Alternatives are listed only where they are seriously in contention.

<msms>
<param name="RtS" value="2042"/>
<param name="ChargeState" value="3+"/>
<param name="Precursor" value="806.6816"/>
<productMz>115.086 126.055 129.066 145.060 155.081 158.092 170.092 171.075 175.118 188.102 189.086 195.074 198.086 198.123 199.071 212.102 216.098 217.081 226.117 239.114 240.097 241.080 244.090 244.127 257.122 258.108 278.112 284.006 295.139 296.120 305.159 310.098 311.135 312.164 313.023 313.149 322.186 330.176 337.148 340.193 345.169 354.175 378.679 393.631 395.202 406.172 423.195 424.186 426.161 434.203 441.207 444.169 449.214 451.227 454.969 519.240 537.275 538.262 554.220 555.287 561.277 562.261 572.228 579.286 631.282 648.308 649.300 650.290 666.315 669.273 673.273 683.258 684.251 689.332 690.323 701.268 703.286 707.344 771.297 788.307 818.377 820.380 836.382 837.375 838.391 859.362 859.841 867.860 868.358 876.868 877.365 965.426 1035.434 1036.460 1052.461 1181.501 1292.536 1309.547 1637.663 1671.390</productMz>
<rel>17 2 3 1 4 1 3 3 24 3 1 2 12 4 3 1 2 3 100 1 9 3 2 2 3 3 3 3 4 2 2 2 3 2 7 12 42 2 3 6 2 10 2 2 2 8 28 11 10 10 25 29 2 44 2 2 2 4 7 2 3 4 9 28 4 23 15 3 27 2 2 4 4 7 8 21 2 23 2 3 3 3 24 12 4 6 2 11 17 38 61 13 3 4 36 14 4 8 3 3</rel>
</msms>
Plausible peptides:
1) QSPQPQPGSSDQESEEQQQ(deam)FR - 99%
Mods: deamidation on Q19 | Elemental formula: C98H148N30O42 | Theoretical neutral mass: 2417.0367 Da | Source protein: Calpain-3 (CAPN3, P20807) | Position in protein: 635-655 | Protein's organism: Homo sapiens | Residues whose order the peaks leave open: Q1-S2, P7-D11
Assignments: 145.060 is int. GS; 155.081 is int. PG; 158.092 is y1-NH3; 175.118 is y1; 188.102 is a2; 189.086 is int. ES-CO; 198.086 is b2-H2O; 199.071 is b2-NH3; 216.098 is b2; 217.081 is int. ES; 226.117 is y3²⁺; 240.097 is int. QE-H2O; 244.090 is int. DQ; 257.122 is int. QQ; 258.108 is int. QE; 295.139 is b3-H2O; 296.120 is b3-NH3; 305.159 is y2-NH3; 313.149 is b3; 322.186 is y2; 354.175 is y5²⁺; 423.195 is b4-H2O; 434.203 is y3-NH3; 441.207 is b4; 444.169 is int. PGSSD; 451.227 is y3; 538.262 is b5; 561.277 is y4-H2O; 562.261 is y4-NH3; 572.228 is int. PGSSDQ; 579.286 is y4; 648.308 is b6-H2O; 666.315 is b6; 690.323 is y5-NH3; 707.344 is y5; 818.377 is y6-H2O; 836.382 is y6; 867.860 is y15-H2O²⁺; 868.358 is y15-NH3²⁺; 876.868 is y15²⁺; 877.365 is y15²⁺ M+1; 965.426 is y7; 1035.434 is y8-NH3; 1052.461 is y8; 1181.501 is y9; 1292.536 is y10-NH3; 1309.547 is y10; 1637.663 is y14-H2O

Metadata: Sample: Homo sapiens. The enzyme used for digestion was trypsin. Fragmentation type: HCD.